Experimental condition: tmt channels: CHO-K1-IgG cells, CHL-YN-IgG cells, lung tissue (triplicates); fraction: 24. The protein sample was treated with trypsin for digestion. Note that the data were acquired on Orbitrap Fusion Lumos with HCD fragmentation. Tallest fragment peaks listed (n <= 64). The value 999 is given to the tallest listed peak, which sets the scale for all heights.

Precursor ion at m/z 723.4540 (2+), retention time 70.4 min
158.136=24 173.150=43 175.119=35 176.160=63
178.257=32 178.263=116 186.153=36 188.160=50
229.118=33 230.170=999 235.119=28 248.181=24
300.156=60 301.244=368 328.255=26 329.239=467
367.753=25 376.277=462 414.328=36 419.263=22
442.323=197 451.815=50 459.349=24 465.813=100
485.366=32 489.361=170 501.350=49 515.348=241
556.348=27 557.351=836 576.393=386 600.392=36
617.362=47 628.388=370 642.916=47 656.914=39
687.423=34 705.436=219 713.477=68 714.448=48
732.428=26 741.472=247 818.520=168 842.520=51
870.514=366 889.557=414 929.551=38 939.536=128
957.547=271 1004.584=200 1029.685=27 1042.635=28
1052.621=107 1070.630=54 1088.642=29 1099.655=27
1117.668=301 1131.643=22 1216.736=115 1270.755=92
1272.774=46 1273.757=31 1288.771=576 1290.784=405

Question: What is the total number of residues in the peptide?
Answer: Length: 9 residues.

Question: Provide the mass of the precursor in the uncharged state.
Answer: Subtract 1.00728 from the m/z and multiply the result by 2: 1444.893 Da.

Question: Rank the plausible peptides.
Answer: (tmt)-VLDALESIK(tmt) [99%]

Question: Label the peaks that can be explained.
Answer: intact tag = 230.17 | b3 = 557.35 | b1 = 329.24 | y1 = 376.28 | y6 = 889.56 | y3 = 576.39 | b4 = 628.39 | a1 = 301.24 | b6 = 870.51 | y8 = 1117.67 | b7 = 957.55 | b5 = 741.47 | y4 = 705.44 | y7 = 1004.58 | b2 = 442.32 | y2 = 489.36 | y5 = 818.52 | b7-H2O = 939.54 | b8-H2O = 1052.62 | a5 = 713.48 | int LDA = 300.16 | b8 = 1070.63 | a6 = 842.52 | prec-H2O++ = 714.45 | a7 = 929.55 | a4 = 600.39 | a2 = 414.33 | y4-H2O = 687.42 | int LD = 229.12 | a8 = 1042.64 | y8-H2O = 1099.66